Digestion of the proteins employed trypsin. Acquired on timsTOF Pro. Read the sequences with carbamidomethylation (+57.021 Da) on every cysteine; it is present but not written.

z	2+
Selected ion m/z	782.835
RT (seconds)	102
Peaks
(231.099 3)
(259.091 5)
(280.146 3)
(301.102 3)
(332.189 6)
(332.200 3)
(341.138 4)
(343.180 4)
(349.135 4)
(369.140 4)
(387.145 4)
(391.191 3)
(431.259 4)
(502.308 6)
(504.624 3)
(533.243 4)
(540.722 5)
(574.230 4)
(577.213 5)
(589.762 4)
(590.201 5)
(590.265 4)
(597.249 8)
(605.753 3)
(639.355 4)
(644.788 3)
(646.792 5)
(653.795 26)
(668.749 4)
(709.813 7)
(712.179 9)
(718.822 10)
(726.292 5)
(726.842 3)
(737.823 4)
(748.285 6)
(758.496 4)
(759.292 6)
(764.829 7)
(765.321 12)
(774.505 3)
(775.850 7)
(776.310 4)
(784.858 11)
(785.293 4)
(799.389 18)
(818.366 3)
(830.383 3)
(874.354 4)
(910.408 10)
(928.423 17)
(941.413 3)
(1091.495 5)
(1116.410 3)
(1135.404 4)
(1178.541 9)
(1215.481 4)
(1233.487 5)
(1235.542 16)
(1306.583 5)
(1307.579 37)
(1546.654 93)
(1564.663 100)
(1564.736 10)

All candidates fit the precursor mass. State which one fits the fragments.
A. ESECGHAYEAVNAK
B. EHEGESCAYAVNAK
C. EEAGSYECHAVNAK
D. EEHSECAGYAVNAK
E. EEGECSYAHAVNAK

Chosen: C (EEAGSYECHAVNAK).

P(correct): 99%
Peaks accounted for:
* 332.189 = y3
* 431.259 = y4
* 502.308 = y5
* 639.355 = y6
* 799.389 = y7
* 928.423 = y8
* 1091.495 = y9
* 1178.541 = y10
* 589.762 = y10 2+
* 1235.542 = y11
* 1306.583 = y12
* 653.795 = y12 2+
* 259.091 = b2
* 387.145 = b4
* 1233.487 = b11
* 910.408 = y8-H2O
* 644.788 = y12-H2O 2+
* 709.813 = y13-NH3 2+
* 369.140 = b4-H2O
* 748.285 = b7-H2O
* 1116.410 = b10-H2O
* 1215.481 = b11-H2O
* 231.099 = a2
* 1564.663 = prec
* 590.201 = int(YECH)
* 590.265 = y10 2+ 13C